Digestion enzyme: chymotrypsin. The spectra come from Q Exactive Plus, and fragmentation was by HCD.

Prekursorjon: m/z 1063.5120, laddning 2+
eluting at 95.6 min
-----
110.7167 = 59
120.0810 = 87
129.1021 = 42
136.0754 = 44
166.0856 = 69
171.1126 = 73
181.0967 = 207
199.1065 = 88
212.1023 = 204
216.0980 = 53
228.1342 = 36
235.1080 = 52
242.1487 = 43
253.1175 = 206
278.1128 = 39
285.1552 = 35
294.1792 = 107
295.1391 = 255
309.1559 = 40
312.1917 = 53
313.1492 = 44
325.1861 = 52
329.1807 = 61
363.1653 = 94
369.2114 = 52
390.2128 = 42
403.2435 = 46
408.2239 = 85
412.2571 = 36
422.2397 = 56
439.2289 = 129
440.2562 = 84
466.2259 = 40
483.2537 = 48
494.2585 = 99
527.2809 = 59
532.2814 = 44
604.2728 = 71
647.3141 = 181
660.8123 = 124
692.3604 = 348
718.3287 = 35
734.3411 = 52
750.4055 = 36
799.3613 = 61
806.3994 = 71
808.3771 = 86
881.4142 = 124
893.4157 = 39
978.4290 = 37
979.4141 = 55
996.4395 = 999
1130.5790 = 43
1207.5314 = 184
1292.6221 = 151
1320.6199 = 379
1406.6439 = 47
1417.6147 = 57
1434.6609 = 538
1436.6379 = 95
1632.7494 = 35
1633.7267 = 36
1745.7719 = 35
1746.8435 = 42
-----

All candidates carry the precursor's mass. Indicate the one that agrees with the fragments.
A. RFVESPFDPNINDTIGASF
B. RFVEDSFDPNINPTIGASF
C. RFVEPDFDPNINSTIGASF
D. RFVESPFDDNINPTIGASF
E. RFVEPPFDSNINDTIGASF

Answer: B, RFVEDSFDPNINPTIGASF. b and y ions matched in the spectrum: 6 for A, 18 for B, 6 for C, 13 for D and 6 for E.

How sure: 99%
Annotated peaks: [(166.0856, "y1"), (253.1175, "y2"), (494.2585, "y5"), (692.3604, "y7"), (806.3994, "y8"), (1130.5790, "y11"), (403.2435, "b3"), (532.2814, "b4"), (647.3141, "b5"), (734.3411, "b6"), (881.4142, "b7"), (996.4395, "b8"), (1207.5314, "b10"), (604.2728, "b10^2"), (1320.6199, "b11"), (660.8123, "b11^2"), (1434.6609, "b12"), (1632.7494, "b14"), (235.1080, "y2-18"), (363.1653, "y4-18"), (978.4290, "b8-18"), (979.4141, "b8-17"), (808.3771, "b14-17^2"), (893.4157, "b16-17^2"), (1292.6221, "a11"), (171.1126, "internal IG"), (181.0967, "internal PT-18"), (199.1065, "internal PT"), (212.1023, "internal PN"), (216.0980, "internal GAS"), (228.1342, "internal NI"), (242.1487, "internal IGA"), (294.1792, "internal PTI-18"), (295.1391, "internal NPT-18"), (312.1917, "internal PTI"), (313.1492, "internal NPT"), (325.1861, "internal PNI"), (329.1807, "internal IGAS"), (369.2114, "internal PTIG"), (439.2289, "internal PNIN"), (527.2809, "internal PTIGAS"), (120.0810, "imm(F)")]